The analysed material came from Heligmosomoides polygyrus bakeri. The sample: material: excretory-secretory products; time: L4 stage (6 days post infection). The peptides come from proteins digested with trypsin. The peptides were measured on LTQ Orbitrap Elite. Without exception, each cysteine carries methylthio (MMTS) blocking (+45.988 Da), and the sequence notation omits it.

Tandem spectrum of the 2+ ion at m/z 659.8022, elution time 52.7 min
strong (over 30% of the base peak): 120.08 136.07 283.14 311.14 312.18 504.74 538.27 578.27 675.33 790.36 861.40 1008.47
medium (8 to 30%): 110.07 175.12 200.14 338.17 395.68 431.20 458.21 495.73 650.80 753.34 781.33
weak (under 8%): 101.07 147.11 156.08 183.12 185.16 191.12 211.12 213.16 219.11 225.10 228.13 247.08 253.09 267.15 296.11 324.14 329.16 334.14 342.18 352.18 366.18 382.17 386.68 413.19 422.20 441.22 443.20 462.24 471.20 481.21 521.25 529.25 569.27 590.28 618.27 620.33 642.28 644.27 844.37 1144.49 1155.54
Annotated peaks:
  175.12 y1
  312.18 y2
  441.22 y3
  538.27 y4
  675.33 y5
  338.17 y5++
  790.36 y6
  395.68 y6++
  861.40 y7
  431.20 y7++
  1008.47 y8
  504.74 y8++
  1155.54 y9
  578.27 y9++
  311.14 b2
  458.21 b3
  529.25 b4
  644.27 b5
  781.33 b6
  1144.49 b9
  521.25 y4-NH3
  329.16 y5-H2O++
  386.68 y6-H2O++
  844.37 y7-NH3
  422.20 y7-H2O++
  495.73 y8-H2O++
  569.27 y9-H2O++
  283.14 a2
  753.34 a6
  650.80 precursor-H2O++
  191.12 int FA-CO
  219.11 int FA
  225.10 int N(+0.98)H-CO
  253.09 int N(+0.98)H
  334.14 int FAN(+0.98)
  366.18 int FFA
  471.20 int FAN(+0.98)H
  481.21 int FFAN(+0.98)
  110.07 imm(H)
  120.08 imm(F)
  136.07 imm(Y)
Interpretation: YFFAN(+0.98)HPEHR
P(correct): 99%
Molecular formula: C62H79N17O16; Bond coverage: 9 of 9; Species: Heligmosomoides polygyrus; Measured neutral mass: 1317.590 Da